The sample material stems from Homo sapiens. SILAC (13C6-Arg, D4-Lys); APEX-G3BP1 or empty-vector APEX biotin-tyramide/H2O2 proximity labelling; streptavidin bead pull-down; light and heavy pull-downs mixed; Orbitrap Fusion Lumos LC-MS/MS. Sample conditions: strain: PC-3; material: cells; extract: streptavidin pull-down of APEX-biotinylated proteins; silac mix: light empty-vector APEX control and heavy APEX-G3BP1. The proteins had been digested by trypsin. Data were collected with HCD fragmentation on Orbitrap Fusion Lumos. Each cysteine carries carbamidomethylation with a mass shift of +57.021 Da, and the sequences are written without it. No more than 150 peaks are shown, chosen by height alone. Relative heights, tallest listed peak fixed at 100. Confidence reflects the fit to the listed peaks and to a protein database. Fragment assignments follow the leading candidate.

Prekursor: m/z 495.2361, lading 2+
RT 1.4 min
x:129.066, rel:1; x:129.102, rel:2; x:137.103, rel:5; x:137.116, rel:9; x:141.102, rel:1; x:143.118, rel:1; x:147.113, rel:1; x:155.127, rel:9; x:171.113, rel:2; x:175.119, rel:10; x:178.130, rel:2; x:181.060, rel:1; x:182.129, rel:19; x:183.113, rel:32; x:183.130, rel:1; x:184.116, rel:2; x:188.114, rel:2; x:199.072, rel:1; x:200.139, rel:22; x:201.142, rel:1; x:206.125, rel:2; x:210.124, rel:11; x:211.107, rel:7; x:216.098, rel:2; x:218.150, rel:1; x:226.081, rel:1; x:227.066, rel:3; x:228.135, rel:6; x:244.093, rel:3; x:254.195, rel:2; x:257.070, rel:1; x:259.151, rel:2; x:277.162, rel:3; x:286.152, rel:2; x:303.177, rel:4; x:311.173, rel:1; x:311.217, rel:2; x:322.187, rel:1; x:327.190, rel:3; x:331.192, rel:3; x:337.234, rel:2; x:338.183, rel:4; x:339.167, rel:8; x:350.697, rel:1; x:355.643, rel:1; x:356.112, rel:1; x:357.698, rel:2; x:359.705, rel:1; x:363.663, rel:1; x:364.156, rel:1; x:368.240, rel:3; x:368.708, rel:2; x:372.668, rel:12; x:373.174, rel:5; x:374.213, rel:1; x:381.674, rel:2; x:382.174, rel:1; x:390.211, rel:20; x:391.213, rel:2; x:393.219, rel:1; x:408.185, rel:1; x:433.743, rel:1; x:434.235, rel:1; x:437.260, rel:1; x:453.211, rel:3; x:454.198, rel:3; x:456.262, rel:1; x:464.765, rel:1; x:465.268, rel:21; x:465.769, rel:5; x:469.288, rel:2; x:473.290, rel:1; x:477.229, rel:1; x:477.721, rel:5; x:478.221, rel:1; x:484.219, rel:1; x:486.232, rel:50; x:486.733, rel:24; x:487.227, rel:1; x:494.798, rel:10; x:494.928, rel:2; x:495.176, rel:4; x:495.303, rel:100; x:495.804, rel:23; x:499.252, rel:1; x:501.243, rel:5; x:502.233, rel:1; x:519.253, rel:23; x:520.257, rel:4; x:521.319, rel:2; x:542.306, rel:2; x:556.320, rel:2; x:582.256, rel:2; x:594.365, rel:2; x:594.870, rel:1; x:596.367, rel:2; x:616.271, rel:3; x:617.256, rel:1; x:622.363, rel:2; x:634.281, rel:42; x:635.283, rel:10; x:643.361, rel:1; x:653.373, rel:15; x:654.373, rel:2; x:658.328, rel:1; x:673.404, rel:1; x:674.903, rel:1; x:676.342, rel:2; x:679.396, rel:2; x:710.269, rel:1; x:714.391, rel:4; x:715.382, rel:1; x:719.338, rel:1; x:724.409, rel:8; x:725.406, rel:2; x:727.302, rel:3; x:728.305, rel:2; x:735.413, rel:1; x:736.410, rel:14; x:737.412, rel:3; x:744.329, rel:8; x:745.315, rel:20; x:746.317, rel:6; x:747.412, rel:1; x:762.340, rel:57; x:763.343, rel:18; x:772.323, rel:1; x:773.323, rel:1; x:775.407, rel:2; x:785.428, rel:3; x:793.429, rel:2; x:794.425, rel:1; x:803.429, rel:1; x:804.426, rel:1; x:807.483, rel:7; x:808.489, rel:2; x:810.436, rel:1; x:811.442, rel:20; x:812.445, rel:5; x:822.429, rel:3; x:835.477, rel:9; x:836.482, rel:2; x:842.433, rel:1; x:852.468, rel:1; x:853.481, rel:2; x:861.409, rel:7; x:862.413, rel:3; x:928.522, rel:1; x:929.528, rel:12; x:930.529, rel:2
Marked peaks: 175.119 y1+ | 200.139 a2+ | 201.142 a2+ iso1 | 210.124 b2-H2O+ | 211.107 b2-NH3+ | 216.098 internal SQ | 228.135 b2+ | 244.093 internal QD | 286.152 y2-NH3+ | 303.177 y2+ | 338.183 b3-H2O+ | 339.167 b3-NH3+ | 372.668 y6-H2O++ | 373.174 y6-H2O++ iso1 | 381.674 y6++ | 382.174 y6++ iso1 | 390.211 y3+ | 391.213 y3+ iso1 | 453.211 b4-H2O+ | 454.198 b4-NH3+ | 486.232 p-H2O++ | 486.733 p-H2O++ iso1 | 501.243 y4-H2O+ | 519.253 y4+ | 520.257 y4+ iso1 | 582.256 b5-H2O+ | 616.271 y5-H2O+ | 617.256 y5-NH3+ | 634.281 y5+ | 635.283 y5+ iso1 | 744.329 y6-H2O+ | 745.315 y6-NH3+ | 746.317 y6-NH3+ iso1 | 762.340 y6+ | 763.343 y6+ iso1 | 861.409 y7+ | 862.413 y7+ iso1
Best hit: QVQDESQR [0.99]
PTMs: none
Molecular formula: C38H64N14O17
Precursor mass error: +0.3 ppm
Explained intensity: 46%
Backbone bonds with an ion: 7 of 7
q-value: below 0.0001
Protein's organism: Homo sapiens
Residues whose order the peaks leave open: none